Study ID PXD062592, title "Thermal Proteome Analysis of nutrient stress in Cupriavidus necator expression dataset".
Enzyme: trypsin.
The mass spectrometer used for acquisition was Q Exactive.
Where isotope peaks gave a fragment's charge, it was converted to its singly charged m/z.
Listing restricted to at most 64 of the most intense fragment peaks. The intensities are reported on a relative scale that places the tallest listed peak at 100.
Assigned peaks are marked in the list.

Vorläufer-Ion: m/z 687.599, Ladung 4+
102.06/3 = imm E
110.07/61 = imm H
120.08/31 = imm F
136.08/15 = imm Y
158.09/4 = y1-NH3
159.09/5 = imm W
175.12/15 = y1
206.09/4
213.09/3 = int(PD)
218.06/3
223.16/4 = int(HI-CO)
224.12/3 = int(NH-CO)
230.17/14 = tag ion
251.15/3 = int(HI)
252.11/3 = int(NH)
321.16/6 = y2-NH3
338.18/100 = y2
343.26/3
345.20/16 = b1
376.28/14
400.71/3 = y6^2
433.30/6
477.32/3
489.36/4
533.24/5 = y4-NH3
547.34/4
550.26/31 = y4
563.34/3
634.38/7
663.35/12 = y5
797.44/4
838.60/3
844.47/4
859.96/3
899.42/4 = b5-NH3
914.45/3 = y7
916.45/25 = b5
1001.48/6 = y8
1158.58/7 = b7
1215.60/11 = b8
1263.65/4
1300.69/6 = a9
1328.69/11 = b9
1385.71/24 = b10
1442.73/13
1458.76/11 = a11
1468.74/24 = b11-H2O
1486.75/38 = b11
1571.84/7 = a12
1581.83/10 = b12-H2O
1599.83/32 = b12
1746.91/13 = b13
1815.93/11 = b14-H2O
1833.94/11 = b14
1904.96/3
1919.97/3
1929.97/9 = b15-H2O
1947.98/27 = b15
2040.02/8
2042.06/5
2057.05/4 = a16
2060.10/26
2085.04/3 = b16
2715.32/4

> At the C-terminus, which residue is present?
Arginine (R)

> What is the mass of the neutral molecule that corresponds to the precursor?
Take the m/z, subtract 1.00728, multiply what remains by 4, and you get 2746.367 Da.

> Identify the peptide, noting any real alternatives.
[TMT6plex]-DWRNDIEGLGTLFSNHIPDYR
Posterior probability: 0.99

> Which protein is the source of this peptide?
Hydrolase (ycaC, Q0KB07), residues 175 to 195; the same sequence is also encoded elsewhere (other genes: 2).

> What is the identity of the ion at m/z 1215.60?
The ion b8 accounts for m/z 1215.60: the first 8 residues (DWRNDIEG), charge 1+.